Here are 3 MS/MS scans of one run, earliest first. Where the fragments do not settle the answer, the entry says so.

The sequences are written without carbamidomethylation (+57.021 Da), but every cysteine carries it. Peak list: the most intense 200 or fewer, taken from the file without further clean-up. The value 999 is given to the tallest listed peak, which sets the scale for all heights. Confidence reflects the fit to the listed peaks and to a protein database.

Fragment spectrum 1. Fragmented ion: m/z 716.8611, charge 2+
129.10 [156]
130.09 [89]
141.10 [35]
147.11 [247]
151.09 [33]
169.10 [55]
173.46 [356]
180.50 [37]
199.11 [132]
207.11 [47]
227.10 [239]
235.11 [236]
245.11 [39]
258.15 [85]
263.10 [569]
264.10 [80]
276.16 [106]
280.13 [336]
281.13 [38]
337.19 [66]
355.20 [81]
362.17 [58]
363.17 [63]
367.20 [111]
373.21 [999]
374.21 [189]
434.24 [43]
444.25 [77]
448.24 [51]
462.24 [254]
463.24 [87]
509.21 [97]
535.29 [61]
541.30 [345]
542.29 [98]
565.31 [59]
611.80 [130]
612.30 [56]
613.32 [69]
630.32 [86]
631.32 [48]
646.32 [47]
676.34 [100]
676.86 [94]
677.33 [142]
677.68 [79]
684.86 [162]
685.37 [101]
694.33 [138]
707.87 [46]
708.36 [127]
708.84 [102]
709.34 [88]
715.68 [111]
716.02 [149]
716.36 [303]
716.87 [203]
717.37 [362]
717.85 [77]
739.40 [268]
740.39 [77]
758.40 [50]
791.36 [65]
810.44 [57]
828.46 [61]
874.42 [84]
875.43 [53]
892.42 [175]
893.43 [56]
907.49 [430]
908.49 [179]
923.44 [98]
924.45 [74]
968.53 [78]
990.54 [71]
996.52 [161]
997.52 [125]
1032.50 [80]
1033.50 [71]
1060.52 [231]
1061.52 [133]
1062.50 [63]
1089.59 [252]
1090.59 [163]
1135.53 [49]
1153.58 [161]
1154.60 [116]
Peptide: KEVM[+15.9949]PAPTPAPEK, carrying a sodium ion in place of a proton (+21.982 Da) at an undetermined site (confidence 0.90)
From protein: Major outer membrane protein (HMPREF0397_1003, D5RCR8)
Residues: 21-33
Ion assignments: 129.10 [y1-H2O]; 130.09 [y1-NH3]; 141.10 [int PA-CO]; 147.11 [y1]; 169.10 [int PA]; 199.11 [int PT]; 227.10 [int PE]; 258.15 [y2-H2O]; 263.10 [b2-NH3]; 264.10 [b2-NH3 isotope]; 276.16 [y2]; 280.13 [b2]; 281.13 [b2 isotope]; 355.20 [y3-H2O]; 362.17 [b3-NH3]; 367.20 [int PAPT]; 373.21 [y3]; 374.21 [y3 isotope]; 444.25 [y4]; 462.24 [b4-CH4SO]; 463.24 [b4-CH4SO isotope]; 509.21 [b4-NH3]; 535.29 [int PAPTPA]; 541.30 [y5]; 630.32 [b6-CH4SO]; 684.86 [precursor-CH4SO++]; 685.37 [precursor-CH4SO++ isotope]; 694.33 [b6]; 708.36 [precursor-NH3++]; 716.87 [precursor++]; 739.40 [y7]; 810.44 [y8]; 874.42 [b8-H2O]; 875.43 [b8-H2O isotope]; 892.42 [b8]; 893.43 [b8 isotope]; 907.49 [y9]; 908.49 [y9 isotope]; 996.52 [b10-CH4SO]; 997.52 [b10-CH4SO isotope]; 1060.52 [b10]; 1061.52 [b10 isotope]; 1089.59 [y11-CH4SO]; 1090.59 [y11-CH4SO isotope]; 1153.58 [y11]; 1154.60 [y11 isotope]

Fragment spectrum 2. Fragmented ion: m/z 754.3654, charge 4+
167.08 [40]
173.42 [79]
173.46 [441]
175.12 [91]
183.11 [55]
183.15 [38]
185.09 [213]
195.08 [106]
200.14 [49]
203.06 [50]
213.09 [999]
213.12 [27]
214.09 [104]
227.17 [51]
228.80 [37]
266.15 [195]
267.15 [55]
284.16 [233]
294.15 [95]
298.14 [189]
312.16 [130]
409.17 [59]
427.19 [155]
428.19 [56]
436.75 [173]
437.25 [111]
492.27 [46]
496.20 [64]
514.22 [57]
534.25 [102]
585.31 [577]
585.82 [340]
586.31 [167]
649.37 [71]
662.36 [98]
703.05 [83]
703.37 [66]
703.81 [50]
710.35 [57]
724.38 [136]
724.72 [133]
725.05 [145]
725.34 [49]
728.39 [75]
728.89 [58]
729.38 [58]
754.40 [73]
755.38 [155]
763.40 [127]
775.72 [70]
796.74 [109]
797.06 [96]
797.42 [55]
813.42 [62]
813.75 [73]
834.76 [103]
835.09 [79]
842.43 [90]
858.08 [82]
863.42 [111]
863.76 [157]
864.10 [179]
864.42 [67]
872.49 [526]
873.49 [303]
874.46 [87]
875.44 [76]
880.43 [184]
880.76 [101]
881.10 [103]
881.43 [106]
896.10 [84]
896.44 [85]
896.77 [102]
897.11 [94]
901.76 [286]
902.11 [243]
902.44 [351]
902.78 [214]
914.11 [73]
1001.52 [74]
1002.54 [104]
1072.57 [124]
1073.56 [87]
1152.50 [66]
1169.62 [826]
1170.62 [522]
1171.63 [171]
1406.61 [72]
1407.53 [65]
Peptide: [+26.0157]-EGVDSNTDSPIRM[+15.9949]DSAKPAEPLKETER (confidence 0.85)
Error: +0.9 ppm
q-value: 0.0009
From protein: Cell division protein FtsZ (ftsZ, D5RBA6)
Residues: 315-341
Order not fixed by the main ion series: E1-G2, N6-D8, S9-D14, S15-A16, P21-L22, E24-E26
Ion assignments: 175.12 [y1]; 185.09 [a2]; 195.08 [b2-H2O]; 213.09 [b2]; 214.09 [b2 isotope]; 284.16 [a3]; 294.15 [b3-H2O]; 298.14 [int PAE]; 312.16 [b3]; 409.17 [b4-H2O]; 427.19 [b4]; 436.75 [y7++]; 437.25 [y7++ isotope]; 496.20 [b5-H2O]; 514.22 [b5]; 534.25 [y4]; 585.31 [y10++]; 585.82 [y10++ isotope]; 586.31 [y10++ 2nd isotope]; 649.37 [y11++]; 662.36 [y5]; 724.38 [y19+++]; 724.72 [y19+++ isotope]; 728.39 [y13++]; 728.89 [y13++ isotope]; 863.42 [y23+++]; 863.76 [y23+++ isotope]; 864.10 [y23+++ 2nd isotope]; 872.49 [y7]; 873.49 [y7 isotope]; 901.76 [y24+++]; 1001.52 [y8]; 1072.57 [y9]; 1073.56 [y9 isotope]; 1169.62 [y10]; 1170.62 [y10 isotope]; 1171.63 [y10 2nd isotope]

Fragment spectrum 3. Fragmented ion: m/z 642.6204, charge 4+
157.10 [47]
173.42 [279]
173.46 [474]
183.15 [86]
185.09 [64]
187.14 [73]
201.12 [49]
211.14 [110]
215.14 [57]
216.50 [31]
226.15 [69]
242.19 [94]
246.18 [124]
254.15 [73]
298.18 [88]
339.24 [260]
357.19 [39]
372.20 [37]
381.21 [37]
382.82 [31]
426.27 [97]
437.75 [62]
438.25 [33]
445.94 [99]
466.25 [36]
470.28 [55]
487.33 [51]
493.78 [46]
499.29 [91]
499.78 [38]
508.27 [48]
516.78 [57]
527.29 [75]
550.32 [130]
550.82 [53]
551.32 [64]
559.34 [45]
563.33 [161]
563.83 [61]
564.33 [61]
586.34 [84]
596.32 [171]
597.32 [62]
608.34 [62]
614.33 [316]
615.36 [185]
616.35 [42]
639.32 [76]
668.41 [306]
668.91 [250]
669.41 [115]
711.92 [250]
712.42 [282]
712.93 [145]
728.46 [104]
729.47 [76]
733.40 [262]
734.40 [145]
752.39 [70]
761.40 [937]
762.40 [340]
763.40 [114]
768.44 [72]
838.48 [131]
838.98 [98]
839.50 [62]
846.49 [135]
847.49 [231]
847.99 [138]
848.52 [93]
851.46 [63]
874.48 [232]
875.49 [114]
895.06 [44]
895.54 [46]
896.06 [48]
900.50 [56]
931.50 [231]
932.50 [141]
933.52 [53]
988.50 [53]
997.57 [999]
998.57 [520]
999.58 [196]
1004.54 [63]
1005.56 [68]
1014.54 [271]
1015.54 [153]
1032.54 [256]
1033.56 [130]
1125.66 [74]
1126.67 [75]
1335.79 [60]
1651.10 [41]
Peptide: [+42.0106]-RSAIGSFLGTLSPLKPGDLGAQIVK (confidence 0.50)
Ion assignments: 157.10 [int SP-CO]; 183.15 [int PL-CO]; 185.09 [int SP]; 201.12 [int LS]; 211.14 [int PL]; 215.14 [int TL]; 226.15 [int KP]; 242.19 [int LK]; 246.18 [y2]; 298.18 [int LSP]; 339.24 [int PLK]; 357.19 [b3]; 372.20 [b7-H2O++]; 426.27 [int SPLK]; 437.75 [b8++]; 438.25 [b8++ isotope]; 445.94 [y13+++]; 466.25 [b9++]; 470.28 [b4]; 487.33 [y4]; 499.29 [y10++]; 508.27 [b10-NH3++]; 516.78 [b10++]; 527.29 [b5]; 563.33 [y11++]; 596.32 [b6-H2O]; 597.32 [b6-H2O isotope]; 608.34 [int PLKPGD]; 614.33 [b6]; 668.41 [y13++]; 668.91 [y13++ isotope]; 669.41 [y13++ 2nd isotope]; 711.92 [y14++]; 712.42 [y14++ isotope]; 712.93 [y14++ 2nd isotope]; 728.46 [y7]; 733.40 [a7]; 734.40 [a7 isotope]; 761.40 [b7]; 762.40 [b7 isotope]; 763.40 [b7 2nd isotope]; 838.48 [y17-H2O++]; 846.49 [a8]; 847.49 [y17++]; 847.99 [y17++ isotope]; 874.48 [b8]; 875.49 [b8 isotope]; 895.54 [y18-NH3++]; 900.50 [y9]; 931.50 [b9]; 932.50 [b9 isotope]; 933.52 [b9 2nd isotope]; 997.57 [y10]; 998.57 [y10 isotope]; 999.58 [y10 2nd isotope]; 1005.56 [b20++]; 1014.54 [b10-H2O]; 1015.54 [b10-H2O isotope]; 1032.54 [b10]; 1125.66 [y11]; 1126.67 [y11 isotope]; 1335.79 [y13]

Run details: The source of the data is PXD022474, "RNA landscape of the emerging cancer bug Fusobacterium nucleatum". Organism of origin: Fusobacterium nucleatum subsp. nucleatum ATCC 23726. Proteins alkylated, acetone precipitated and trypsin digested; peptides desalted and analysed by nano LC-MS/MS on an Orbitrap Fusion with PicoView ion source. Experimental condition: strain: ATCC 23726. Protease used: trypsin. Tandem mass spectra were obtained on Orbitrap Fusion by means of HCD fragmentation.